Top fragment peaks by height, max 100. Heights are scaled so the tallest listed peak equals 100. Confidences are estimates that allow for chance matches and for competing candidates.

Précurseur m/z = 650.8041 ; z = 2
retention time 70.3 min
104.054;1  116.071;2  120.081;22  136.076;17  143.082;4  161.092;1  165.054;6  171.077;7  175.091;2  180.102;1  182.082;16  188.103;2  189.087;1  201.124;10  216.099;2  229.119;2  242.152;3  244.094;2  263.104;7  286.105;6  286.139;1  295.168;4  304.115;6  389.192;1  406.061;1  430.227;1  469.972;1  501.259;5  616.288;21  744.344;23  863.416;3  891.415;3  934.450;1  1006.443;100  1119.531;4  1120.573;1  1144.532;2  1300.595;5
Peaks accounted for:
| m/z | ion |
|---|---|
| 182.082 | y1 +Y |
| 295.168 | y2 +I |
| 430.227 | b4 |
| 501.259 | b5 +A |
| 616.288 | b6 +D |
| 744.344 | b7 +Q |
| 891.415 | b8 +F |
| 1006.443 | b9 +D |
| 1119.531 | b10 +I |
| 175.091 | a2 |
| 863.416 | a8 |
| 1300.595 | prec |
| 143.082 | internal AA |
| 201.124 | internal DI-CO |
| 216.099 | internal DQ-CO |
| 229.119 | internal DI |
| 244.094 | internal DQ |
| 263.104 | internal FD |
| 104.054 | imm M |
| 120.081 | imm F |
| 136.076 | imm Y |
Top candidate: AMRAADQFDIY, 99%
Formula: C57H85N15O18S
Monoisotopic mass: 1299.5918 Da
Share of listed intensity explained: 85%
Bond coverage: 7 of 10
From protein: UPF0461 protein C5orf24 (C5orf24, Q7Z6I8)
Taxon: Homo sapiens
Measured neutral mass: 1299.594 Da
Order not shown by the fragments: A1-A4

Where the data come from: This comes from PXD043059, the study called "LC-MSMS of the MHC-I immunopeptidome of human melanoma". Sample from Homo sapiens. Conditions of this sample: extract: MHC class I immunoprecipitated peptides. Keep in mind that nobody digested this sample with a protease before measuring it. The mass spectrometer was orbitrap.